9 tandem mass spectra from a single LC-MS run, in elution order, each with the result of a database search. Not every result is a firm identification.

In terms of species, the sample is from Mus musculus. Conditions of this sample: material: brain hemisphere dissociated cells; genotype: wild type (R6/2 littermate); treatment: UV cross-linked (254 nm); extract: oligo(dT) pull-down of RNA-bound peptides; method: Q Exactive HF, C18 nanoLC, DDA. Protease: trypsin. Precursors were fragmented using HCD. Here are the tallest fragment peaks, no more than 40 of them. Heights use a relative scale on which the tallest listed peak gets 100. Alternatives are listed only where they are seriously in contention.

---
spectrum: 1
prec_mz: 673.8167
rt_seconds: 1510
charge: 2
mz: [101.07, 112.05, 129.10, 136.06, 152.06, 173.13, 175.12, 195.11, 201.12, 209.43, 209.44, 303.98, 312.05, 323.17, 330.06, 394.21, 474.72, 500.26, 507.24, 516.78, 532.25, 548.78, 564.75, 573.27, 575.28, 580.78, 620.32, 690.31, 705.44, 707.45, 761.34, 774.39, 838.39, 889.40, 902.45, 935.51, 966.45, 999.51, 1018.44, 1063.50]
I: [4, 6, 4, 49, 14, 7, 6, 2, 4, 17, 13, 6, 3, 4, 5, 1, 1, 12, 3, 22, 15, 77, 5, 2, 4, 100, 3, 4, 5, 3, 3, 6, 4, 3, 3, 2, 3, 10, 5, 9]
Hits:
* ADPPQAM(+31.99)NALMR (prob. 30%)
* ADPPQAMNALM(+31.99)R (prob. 10%)
* something else (prob. 60%)
These differ only in where the modification sits.
Fragment annotation for the first candidate: {"y10++": 580.78, "y9++": 532.25, "y9": 1063.50, "y1": 175.12, "y7": 838.39, "imm(Q)": 101.07, "int. PPQ": 323.17, "y8": 966.45, "int. PPQA": 394.21}

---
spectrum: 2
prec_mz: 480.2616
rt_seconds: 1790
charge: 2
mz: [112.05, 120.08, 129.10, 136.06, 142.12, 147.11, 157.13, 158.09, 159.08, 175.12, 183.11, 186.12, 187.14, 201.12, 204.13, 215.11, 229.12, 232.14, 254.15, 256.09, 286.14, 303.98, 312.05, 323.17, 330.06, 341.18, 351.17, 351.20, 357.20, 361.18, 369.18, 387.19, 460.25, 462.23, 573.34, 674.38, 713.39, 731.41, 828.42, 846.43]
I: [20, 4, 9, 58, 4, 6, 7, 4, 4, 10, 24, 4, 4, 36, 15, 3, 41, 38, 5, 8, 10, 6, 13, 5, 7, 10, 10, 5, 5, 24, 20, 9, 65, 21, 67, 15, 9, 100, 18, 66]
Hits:
* LN(+0.98)GTIVEGR (prob. 99%)
Fragment annotation: {"y7": 731.41, "y5": 573.34, "y8": 846.43, "y4": 460.25, "b2": 229.12, "y2": 232.14, "a2": 201.12, "y3": 361.18, "b4-H2O": 369.18, "y8-H2O": 828.42, "y6": 674.38, "b3": 286.14, "y1": 175.12, "b4": 387.19, "y7-H2O": 713.39, "y7-H2O++": 357.20, "int. GT": 159.08, "y1-NH3": 158.09, "y2-NH3": 215.11}

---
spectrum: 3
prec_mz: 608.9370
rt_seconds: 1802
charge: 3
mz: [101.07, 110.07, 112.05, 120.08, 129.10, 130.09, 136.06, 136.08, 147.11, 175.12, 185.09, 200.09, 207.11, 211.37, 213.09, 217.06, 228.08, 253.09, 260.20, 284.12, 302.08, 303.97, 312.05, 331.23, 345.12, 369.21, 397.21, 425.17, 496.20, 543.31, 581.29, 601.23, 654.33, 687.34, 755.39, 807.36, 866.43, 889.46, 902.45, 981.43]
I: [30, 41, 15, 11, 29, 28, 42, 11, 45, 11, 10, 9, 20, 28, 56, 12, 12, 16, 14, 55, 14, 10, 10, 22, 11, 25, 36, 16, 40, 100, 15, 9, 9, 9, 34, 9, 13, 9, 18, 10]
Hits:
* MN(+0.98)GALDHSDQPDPDAIK (prob. 85%)
* something else (prob. 15%)
Fragment annotation: {"y5": 543.31, "int. PDA": 284.12, "y1": 147.11, "imm(H)": 110.07, "int. PDPDA": 496.20, "int. PDAI": 397.21, "y7": 755.39, "imm(Q)": 101.07, "y1-H2O": 129.10, "y1-NH3": 130.09, "y3": 331.23, "int. PDPD": 425.17, "y2": 260.20, "y8-NH3": 866.43}

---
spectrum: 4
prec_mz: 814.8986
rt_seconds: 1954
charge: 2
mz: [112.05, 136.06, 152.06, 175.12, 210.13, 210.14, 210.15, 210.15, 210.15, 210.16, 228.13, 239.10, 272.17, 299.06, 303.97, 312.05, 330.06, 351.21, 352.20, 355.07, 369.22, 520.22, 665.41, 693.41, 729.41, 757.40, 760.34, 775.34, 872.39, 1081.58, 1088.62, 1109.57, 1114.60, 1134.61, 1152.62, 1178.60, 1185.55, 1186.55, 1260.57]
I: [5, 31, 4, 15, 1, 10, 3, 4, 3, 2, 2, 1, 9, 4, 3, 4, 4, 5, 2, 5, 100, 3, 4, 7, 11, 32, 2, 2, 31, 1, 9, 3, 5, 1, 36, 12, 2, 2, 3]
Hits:
* RLM(+15.99)SGPVPPSAC(+47.98)PPR (prob. 35%)
* something else (prob. 65%)
Fragment annotation: {"y3": 369.22, "b7": 757.40, "y8": 872.39, "y1": 175.12, "a7": 729.41, "y2": 272.17, "b7-CH4SO": 693.41, "y3-H2O": 351.21, "b11": 1109.57, "y4": 520.22, "b12": 1260.57, "y7": 775.34, "y3-NH3": 352.20, "a11": 1081.58}

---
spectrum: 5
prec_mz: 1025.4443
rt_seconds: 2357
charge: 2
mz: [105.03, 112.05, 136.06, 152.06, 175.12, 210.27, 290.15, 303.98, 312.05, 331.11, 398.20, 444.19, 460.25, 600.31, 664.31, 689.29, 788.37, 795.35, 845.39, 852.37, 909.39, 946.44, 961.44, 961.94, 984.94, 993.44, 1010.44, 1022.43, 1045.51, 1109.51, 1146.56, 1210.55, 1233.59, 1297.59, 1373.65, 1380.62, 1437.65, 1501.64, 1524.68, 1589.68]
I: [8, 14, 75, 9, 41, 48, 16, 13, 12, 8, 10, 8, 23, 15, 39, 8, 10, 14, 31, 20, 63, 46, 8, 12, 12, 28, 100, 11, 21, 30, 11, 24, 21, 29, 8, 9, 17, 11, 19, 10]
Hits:
* LGGSMSGM(+31.99)STVTGGMGM(+15.99)GLDR (prob. 45%)
* LGGSM(+31.99)SGMSTVTGGMGM(+15.99)GLDR (prob. 40%)
* something else (prob. 15%)
These differ only in where the modification sits.
Fragment annotation for the first candidate: {"y10": 1010.44, "y9": 909.39, "y10-CH4SO": 946.44, "y1": 175.12, "y6": 664.31, "y9-CH4SO": 845.39, "y11": 1109.51, "y13": 1297.59, "precursor-CH4SO++": 993.44, "y12": 1210.55, "y4": 460.25, "y13-CH4SO": 1233.59, "y11-CH4SO": 1045.51, "y8": 852.37, "y2": 290.15, "y6-CH4SO": 600.31, "y7": 795.35, "y12-CH4SO": 1146.56, "b11-H2O": 1022.43, "y8-CH4SO": 788.37}

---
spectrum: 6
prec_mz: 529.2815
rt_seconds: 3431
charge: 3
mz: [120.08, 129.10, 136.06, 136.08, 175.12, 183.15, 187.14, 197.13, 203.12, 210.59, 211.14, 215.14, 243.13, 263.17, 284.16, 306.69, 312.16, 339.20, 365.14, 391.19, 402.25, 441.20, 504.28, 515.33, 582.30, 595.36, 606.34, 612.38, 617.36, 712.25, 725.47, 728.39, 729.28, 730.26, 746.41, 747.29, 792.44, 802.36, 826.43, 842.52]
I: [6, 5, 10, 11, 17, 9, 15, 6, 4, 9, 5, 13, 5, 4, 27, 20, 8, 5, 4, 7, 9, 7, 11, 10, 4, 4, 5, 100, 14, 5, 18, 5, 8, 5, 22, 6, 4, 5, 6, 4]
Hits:
* TDNNSNTLLPLQVR at M+1 (prob. 85%)
* something else (prob. 15%)
Fragment annotation: {"y5": 612.38, "y5++": 306.69, "y6": 725.47, "y1": 175.12, "int. TL-CO": 187.14, "int. TL": 215.14, "y4": 515.33, "int. LP-CO": 183.15, "y3": 402.25, "b7-H2O": 729.28, "int. TL-H2O": 197.13, "b7": 747.29, "int. LP": 211.14, "int. PLQ": 339.20, "b7-NH3": 730.26, "y5-NH3": 595.36}

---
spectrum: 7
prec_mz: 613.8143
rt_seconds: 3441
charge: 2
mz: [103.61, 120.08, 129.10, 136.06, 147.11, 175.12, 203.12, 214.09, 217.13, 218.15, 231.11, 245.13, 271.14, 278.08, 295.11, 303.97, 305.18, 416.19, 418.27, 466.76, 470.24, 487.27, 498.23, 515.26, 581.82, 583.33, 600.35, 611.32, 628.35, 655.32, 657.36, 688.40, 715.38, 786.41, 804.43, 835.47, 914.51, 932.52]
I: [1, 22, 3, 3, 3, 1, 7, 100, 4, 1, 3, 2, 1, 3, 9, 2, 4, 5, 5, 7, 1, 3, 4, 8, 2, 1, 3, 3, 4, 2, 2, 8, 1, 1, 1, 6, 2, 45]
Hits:
* FM(+15.99)PFGNVISAK (prob. 99%)
Fragment annotation: {"y9": 932.52, "imm(F)": 120.08, "b2": 295.11, "y7": 688.40, "int. PFGNV": 515.26, "y9++": 466.76, "y8": 835.47, "y4": 418.27, "int. PFGN": 416.19, "y3": 305.18, "int. PFGNVI": 628.35, "y1-H2O": 129.10, "b2-CH4SO": 231.11, "y1": 147.11, "y9-H2O": 914.51, "precursor-CH4SO++": 581.82, "y2": 218.15, "int. GNV": 271.14}

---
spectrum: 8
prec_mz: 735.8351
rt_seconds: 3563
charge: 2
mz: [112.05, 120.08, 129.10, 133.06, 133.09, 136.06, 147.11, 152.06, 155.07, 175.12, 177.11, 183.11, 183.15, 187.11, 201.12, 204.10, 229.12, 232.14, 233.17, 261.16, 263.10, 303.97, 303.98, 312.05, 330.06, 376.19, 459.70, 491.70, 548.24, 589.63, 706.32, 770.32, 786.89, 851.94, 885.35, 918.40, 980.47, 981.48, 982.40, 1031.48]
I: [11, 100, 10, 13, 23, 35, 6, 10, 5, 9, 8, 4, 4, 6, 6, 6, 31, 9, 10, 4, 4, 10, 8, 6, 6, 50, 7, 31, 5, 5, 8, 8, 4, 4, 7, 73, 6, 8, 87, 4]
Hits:
* LDFLPDM(+15.99)M(+31.99)VEGR (prob. 85%)
* something else (prob. 15%)
Fragment annotation: {"imm(F)": 120.08, "y8": 982.40, "y8-CH4SO": 918.40, "b3": 376.19, "y8++": 491.70, "b2": 229.12, "int. FL-CO": 233.17, "y2": 232.14, "y1": 175.12, "y6-CH4SO": 706.32, "y6": 770.32, "y7": 885.35, "y8-CH4SO++": 459.70, "a2": 201.12, "y9++": 548.24, "int. DF": 263.10, "int. FL": 261.16, "y9-CH4SO": 1031.48}

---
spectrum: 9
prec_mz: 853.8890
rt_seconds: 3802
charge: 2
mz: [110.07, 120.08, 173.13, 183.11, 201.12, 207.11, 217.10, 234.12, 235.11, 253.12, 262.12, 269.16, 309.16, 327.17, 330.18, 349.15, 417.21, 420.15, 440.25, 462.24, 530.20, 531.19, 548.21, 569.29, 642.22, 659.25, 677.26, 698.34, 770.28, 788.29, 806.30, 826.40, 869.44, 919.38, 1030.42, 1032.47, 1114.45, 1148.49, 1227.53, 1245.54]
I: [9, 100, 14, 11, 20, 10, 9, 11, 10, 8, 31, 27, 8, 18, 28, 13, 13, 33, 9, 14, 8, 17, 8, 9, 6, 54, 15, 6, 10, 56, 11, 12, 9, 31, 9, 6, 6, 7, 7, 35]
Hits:
* LSFNPTQLEEQC(+47.98)HI (prob. 90%)
Fragment annotation: {"imm(F)": 120.08, "y6-H2O": 788.29, "y5-H2O": 659.25, "y10": 1245.54, "y3": 420.15, "int. FN": 262.12, "y7": 919.38, "b3-H2O": 330.18, "y2": 269.16, "b2": 201.12, "int. PTQ": 327.17, "y4-NH3": 531.19, "y5": 677.26, "a2": 173.13, "b4": 462.24, "int. SFN": 349.15, "int. FN-CO": 234.12, "y6": 806.30, "b2-H2O": 183.11, "int. SF-CO": 207.11, "int. SF": 235.11, "int. PTQL": 440.25, "int. PTQLE": 569.29, "imm(H)": 110.07, "y8-NH3": 1030.42, "int. SF-H2O": 217.10, "int. PTQ-H2O": 309.16, "y4": 548.21, "y4-H2O": 530.20, "y9": 1148.49, "y10-H2O": 1227.53, "int. PTQLEE": 698.34}